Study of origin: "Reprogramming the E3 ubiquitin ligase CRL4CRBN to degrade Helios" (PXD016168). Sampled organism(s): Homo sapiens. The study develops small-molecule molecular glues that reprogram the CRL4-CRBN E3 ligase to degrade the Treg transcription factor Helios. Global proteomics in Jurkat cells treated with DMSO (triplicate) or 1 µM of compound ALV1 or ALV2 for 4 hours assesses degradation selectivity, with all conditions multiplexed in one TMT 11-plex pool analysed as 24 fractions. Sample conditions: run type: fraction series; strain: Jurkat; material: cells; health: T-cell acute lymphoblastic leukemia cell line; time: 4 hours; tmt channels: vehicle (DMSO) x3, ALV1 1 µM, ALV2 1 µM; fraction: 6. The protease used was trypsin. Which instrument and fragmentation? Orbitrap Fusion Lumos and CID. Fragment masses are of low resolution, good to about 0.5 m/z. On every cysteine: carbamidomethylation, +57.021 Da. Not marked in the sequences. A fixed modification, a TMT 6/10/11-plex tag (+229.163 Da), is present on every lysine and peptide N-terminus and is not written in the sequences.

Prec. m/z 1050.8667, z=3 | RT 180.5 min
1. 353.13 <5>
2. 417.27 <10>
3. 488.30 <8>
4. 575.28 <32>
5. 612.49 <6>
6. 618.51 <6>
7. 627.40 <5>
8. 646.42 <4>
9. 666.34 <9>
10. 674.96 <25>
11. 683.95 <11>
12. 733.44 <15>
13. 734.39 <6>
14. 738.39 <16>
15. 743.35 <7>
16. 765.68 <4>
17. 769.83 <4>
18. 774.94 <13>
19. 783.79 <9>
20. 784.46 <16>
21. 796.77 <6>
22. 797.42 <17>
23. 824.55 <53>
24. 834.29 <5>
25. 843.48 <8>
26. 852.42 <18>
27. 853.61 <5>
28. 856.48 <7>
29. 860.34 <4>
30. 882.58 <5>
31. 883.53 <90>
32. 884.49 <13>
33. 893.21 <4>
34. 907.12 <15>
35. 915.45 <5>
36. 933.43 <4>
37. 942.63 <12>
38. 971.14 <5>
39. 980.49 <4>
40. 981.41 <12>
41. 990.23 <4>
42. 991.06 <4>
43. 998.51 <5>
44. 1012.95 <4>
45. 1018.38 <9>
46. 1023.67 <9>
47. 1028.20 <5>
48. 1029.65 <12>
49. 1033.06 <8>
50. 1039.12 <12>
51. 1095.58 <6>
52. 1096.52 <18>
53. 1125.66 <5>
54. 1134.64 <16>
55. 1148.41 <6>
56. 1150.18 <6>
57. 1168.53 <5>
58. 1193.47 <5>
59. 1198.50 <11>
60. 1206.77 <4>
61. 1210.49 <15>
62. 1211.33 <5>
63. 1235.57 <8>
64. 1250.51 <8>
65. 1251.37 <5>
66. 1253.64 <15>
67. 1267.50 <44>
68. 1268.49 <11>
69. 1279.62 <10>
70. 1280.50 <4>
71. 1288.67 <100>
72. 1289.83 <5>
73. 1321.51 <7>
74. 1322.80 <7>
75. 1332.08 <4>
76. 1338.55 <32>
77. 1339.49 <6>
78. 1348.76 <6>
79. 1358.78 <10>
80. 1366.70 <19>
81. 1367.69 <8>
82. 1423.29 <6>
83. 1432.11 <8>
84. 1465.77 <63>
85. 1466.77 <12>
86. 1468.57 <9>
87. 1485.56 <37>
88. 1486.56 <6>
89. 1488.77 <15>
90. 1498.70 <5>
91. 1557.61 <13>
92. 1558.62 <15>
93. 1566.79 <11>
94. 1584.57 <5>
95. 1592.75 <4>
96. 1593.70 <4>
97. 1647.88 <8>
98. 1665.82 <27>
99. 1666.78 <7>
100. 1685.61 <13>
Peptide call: VVALGDVPDGTLVTVM(+15.99)AGNDENYSAELR
Certainty: 0.99
PTMs: oxidation on M16 | Monoisotopic mass: 3149.5753 Da | Backbone bonds with an ion: 21 of 27 | Source protein: Runt-related transcription factor 1 (RUNX1, Q01196) | Position in protein: 91-118 | Precursor neutral mass: 3149.578 Da | Order taken from the database: V1-L4, G5-D6, G10-T11, E26-L27
Assignments:
mz,ion
417.27,y3
488.30,y4
575.28,y5
738.39,y6
852.42,y7
981.41,y8
1096.52,y9
1210.49,y10
1267.50,y11
1338.55,y12
1485.56,y13
743.35,y13++
1584.57,y14
1685.61,y15
843.48,y15++
612.49,b4
784.46,b6
883.53,b7
980.49,b8
1095.58,b9
1253.64,b11
1366.70,b12
683.95,b12++
1465.77,b13
733.44,b13++
1566.79,b14
1665.82,b15
907.12,b16++
942.63,b17++
971.14,b18++
1150.18,b21++
1288.67,b23++
1332.08,b24++
1488.77,b27++
1193.47,y10-NH3
1250.51,y11-NH3
1321.51,y12-NH3
1468.57,y13-NH3
1235.57,b11-H2O
1348.76,b12-H2O
774.94,b14-H2O++
1647.88,b15-H2O
824.55,b15-H2O++
933.43,b17-H2O++
1279.62,b23-H2O++
1358.78,b25-H2O++
1423.29,b26-H2O++
783.79,y14-H2O++ or b14++
1134.64,y21++ or b10-H2O
853.61,y7 isotope
884.49,b7 isotope
1211.33,y10 isotope
1251.37,y11-NH3 isotope
1268.49,y11 isotope
1339.49,y12 isotope
1466.77,b13 isotope
1486.56,y13 isotope
1666.78,b15 isotope